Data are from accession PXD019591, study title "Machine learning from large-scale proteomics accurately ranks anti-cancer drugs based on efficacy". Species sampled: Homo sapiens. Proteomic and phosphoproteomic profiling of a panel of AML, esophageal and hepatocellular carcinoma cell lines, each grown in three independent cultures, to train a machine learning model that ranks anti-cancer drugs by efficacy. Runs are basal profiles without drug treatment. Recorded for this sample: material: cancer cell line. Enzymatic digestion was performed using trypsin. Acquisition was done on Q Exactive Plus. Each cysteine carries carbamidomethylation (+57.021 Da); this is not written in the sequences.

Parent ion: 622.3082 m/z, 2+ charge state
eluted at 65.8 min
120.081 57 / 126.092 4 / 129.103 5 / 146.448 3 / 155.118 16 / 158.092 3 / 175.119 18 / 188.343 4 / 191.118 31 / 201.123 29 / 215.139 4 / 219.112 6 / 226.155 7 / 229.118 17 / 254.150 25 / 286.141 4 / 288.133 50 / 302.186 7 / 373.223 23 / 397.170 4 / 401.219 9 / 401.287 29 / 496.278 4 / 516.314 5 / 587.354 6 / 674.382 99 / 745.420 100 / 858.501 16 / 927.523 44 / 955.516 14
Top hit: AFS(ph)LASADLLR
Conf.: 99%
Theoretical neutral mass: 1242.6010 Da
Precursor error: +0.7 ppm
Bonds covered: 8 of 10
Precursor neutral mass: 1242.602 Da
Ion assignments: 745.420 is y7 | 674.382 is y6 | 120.081 is imm F | 288.133 is b3-H3PO4 | 927.523 is y9-H3PO4 | 191.118 is a2 | 201.123 is internal DL-CO | 401.287 is y3 | 175.119 is y1 | 229.118 is internal DL | 858.501 is y8 | 401.219 is b4-H3PO4 | 219.112 is b2 | 587.354 is y5 | 516.314 is y4 | 158.092 is y1-NH3